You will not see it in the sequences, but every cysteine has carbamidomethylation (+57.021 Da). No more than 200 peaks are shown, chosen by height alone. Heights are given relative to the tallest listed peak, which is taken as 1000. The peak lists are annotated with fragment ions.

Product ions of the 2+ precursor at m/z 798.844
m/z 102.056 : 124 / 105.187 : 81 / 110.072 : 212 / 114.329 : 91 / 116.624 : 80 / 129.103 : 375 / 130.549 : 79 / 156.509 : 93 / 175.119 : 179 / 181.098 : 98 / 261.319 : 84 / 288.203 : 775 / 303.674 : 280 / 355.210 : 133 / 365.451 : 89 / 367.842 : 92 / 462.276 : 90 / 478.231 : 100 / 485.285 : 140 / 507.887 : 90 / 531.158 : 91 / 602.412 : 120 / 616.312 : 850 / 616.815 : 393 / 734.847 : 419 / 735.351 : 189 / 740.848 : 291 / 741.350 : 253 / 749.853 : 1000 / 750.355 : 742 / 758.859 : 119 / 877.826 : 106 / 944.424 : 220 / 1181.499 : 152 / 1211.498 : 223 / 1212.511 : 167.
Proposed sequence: no peptide assigned

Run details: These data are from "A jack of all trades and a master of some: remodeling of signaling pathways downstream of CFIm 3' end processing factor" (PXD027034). The sample is from Homo sapiens. Conditions of this sample: material: cultured cells (cell line). The spectra were recorded on Q Exactive HF.